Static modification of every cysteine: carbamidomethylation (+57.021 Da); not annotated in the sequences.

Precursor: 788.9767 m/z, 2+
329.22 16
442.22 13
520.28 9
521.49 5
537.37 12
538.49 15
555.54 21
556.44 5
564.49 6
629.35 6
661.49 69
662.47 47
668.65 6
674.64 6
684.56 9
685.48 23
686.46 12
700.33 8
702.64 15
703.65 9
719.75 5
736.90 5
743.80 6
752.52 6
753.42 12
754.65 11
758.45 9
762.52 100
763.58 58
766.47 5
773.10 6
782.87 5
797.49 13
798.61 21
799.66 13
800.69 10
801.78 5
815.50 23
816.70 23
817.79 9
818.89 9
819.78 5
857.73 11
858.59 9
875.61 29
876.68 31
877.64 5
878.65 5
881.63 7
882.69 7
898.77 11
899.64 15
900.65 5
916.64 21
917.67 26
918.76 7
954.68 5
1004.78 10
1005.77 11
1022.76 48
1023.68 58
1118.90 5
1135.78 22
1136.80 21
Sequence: TNLLLFLTPYIIR
Est. probability: 99%
Other candidates: none
Mods: none | Error: -0.0 ppm | Intensity explained: 57% | Bond coverage: 7 of 12 | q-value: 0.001 | Measured neutral mass: 1575.939 Da
Matched peaks: 329.22 is b3+, 442.22 is b4+, 537.37 is b5-H2O+, 538.49 is b5-NH3+, 555.54 is b5+, 556.44 is b5+ iso1, 564.49 is y4+, 661.49 is y5+, 684.56 is b6-H2O+, 685.48 is b6-NH3+, 686.46 is b6-NH3+ iso1, 702.64 is b6+, 703.65 is b6+ iso1, 762.52 is y6+, 763.58 is y6+ iso1, 797.49 is b7-H2O+, 798.61 is b7-NH3+, 799.66 is b7-NH3+ iso1, 815.50 is b7+, 875.61 is y7+, 899.64 is b8-NH3+, 900.65 is b8-NH3+ iso1, 916.64 is b8+, 1022.76 is y8+, 1135.78 is y9+

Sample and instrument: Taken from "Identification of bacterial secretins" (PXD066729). Experimental condition: organism: Myxococcus xanthus; strain: DK1622; material: cell envelope. The proteins had been digested by trypsin. The peptide ions were fragmented by CID; the mass spectrometer was LTQ Orbitrap Elite. Fragment m/z values are accurate only to about 0.5.